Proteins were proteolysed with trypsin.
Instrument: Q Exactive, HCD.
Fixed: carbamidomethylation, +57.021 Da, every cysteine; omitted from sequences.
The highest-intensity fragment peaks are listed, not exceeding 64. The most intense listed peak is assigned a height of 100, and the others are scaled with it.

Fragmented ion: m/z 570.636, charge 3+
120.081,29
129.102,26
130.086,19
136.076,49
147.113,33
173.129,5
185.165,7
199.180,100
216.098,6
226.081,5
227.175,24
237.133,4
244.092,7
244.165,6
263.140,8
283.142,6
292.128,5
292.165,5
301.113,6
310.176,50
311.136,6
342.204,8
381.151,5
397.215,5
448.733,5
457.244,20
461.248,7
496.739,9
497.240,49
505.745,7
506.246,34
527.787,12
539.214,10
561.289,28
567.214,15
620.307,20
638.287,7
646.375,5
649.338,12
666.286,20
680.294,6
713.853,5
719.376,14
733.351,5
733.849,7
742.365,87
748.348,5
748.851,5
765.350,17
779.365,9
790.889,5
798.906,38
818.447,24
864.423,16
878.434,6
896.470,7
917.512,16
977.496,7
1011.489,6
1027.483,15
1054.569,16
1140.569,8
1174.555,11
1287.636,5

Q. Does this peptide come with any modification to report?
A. Negative.

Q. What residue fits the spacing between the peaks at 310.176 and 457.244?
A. Between the peaks lies a gap of 147.068, matching phenylalanine (F), for which the residue mass is 147.068.

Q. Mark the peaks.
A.
* 120.081 = immonium F
* 129.102 = y1-H2O
* 130.086 = y1-NH3
* 136.076 = immonium Y
* 147.113 = y1
* 199.180 = a2
* 216.098 = internal EN-CO
* 226.081 = internal EN-H2O
* 227.175 = b2
* 237.133 = internal HV
* 244.092 = internal EN
* 263.140 = internal VY
* 283.142 = internal YF-CO
* 292.165 = y2-H2O
* 301.113 = internal GEN
* 310.176 = y2
* 311.136 = internal YF
* 381.151 = internal NEH
* 457.244 = y3
* 527.787 = y8++
* 620.307 = y4
* 649.338 = y10++
* 713.853 = y11++
* 719.376 = y5
* 733.849 = y12-NH3++
* 742.365 = y12++
* 798.906 = y13++
* 818.447 = y6
* 917.512 = y7
* 1054.569 = y8

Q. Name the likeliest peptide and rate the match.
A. ILGENEHVVVYFYK
Match confidence: very strong
Close rivals: none close

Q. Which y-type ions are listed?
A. y1, y2, y3, y4, y5, y6, y7, y8, y10, y11, y12 and y13.

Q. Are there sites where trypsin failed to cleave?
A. No site was missed.

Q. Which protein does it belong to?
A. Thioredoxin domain-containing protein (PSYICH_LOCUS13822, A0A9P0DBS1), residues 797 to 810.